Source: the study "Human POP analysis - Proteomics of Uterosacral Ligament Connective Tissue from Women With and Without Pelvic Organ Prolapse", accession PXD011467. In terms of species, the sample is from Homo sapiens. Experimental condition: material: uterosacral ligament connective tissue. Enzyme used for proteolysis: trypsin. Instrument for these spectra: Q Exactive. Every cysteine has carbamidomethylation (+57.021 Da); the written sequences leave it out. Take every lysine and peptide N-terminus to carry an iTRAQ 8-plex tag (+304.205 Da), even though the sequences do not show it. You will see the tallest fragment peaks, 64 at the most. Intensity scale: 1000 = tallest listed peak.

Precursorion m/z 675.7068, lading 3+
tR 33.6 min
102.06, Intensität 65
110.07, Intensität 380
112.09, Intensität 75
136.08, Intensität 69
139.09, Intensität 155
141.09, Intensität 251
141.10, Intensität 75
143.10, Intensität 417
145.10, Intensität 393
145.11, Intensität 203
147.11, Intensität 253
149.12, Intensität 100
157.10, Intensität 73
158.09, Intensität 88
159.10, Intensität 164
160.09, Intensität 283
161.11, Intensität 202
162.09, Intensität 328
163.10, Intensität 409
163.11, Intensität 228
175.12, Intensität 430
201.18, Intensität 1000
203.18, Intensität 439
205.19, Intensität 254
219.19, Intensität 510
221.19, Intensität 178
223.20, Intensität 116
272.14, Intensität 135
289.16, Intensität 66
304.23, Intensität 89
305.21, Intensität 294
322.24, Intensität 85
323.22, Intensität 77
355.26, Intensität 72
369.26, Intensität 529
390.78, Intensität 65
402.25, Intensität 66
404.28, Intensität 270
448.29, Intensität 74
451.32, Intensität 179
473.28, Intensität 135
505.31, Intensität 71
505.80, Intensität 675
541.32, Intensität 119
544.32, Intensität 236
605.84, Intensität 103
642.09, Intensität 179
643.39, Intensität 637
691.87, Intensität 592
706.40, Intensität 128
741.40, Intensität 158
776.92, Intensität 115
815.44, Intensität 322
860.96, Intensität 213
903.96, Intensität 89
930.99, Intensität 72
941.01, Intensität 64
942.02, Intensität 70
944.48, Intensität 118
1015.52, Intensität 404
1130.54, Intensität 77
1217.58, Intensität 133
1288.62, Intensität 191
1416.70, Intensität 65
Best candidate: KASDAEGDVAALNR [0.99]
PTMs: only the fixed ones
Elemental formula: C71[13C]14H145N25[15N]2O29
Error: -6.2 ppm
Bonds covered: 12 of 13
Neutral mass: 2024.099 Da
Order not shown by the fragments: G7-D8
Fragment assignments: 505.80 [b4(2+)] | 643.39 [y6] | 691.87 [b8(2+)] | 369.26 [b1(2+)] | 175.12 [y1] | 1015.52 [y10] | 815.44 [y8] | 544.32 [y5] | 1288.62 [y13] | 741.40 [b9(2+)] | 272.14 [y2-NH3] | 473.28 [y4] | 1217.58 [y12] | 541.32 [b5(2+)] | 944.48 [y9] | 776.92 [b10(2+)] | 605.84 [b6(2+)] | 158.09 [y1-NH3] | 1130.54 [y11] | 112.09 [imm(R-NH3)] | 448.29 [b3(2+)] | 402.25 [y3] | 289.16 [y2] | 102.06 [imm(E)]